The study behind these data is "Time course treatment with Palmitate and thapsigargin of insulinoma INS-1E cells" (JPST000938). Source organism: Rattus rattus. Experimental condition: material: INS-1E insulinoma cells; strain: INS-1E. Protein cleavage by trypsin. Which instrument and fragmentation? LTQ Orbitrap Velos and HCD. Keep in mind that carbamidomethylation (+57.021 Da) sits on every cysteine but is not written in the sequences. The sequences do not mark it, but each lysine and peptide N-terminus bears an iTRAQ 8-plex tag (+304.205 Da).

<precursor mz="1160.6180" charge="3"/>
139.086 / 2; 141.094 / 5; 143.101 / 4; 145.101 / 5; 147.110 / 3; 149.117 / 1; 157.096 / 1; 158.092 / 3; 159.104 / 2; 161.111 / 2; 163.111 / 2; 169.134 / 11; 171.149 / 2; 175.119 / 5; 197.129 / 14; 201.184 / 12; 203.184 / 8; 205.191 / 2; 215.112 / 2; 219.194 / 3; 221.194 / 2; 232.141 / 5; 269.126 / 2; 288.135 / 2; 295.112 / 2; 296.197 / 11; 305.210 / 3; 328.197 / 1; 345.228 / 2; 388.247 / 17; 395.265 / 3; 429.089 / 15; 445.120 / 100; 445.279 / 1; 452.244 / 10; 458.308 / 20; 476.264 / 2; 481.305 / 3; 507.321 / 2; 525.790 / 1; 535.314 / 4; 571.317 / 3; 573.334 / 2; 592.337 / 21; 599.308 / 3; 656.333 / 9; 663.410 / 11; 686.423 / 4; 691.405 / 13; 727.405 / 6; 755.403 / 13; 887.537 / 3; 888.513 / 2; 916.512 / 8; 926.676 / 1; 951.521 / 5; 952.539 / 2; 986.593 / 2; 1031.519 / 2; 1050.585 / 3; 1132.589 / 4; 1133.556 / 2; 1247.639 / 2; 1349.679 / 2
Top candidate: M[Oxidation]FGVPVVVAM[Oxidation]NAFKTDTDTELDLIGR, probability 0.99
Modified residues: oxidation on M1 and oxidation on M10 | Monoisotopic mass: 3478.8301 Da | Mass error: +0.6 ppm | Explained intensity: 42% | Measured neutral mass: 3478.832 Da
Peak assignments: 175.119 -> y1 | 232.141 -> y2 | 345.228 -> y3 | 458.308 -> y4 | 573.334 -> y5 | 686.423 -> y6 | 916.512 -> y8 | 1031.519 -> y9 | 1132.589 -> y10 | 1247.639 -> y11 | 452.244 -> b1 | 599.308 -> b2 | 656.333 -> b3 | 755.403 -> b4 | 951.521 -> b6 | 1050.585 -> b7 | 158.092 -> y1-NH3 | 215.112 -> y2-NH3 | 328.197 -> y3-NH3 | 535.314 -> b2-CH4SO | 592.337 -> b3-CH4SO | 691.405 -> b4-CH4SO | 887.537 -> b6-CH4SO | 986.593 -> b7-CH4SO | 1349.679 -> b10-H2O | 571.317 -> a2 | 727.405 -> a4 | 296.197 -> internal VPV | 395.265 -> internal VPVV | 305.210 -> whole tag | 952.539 -> b6 13C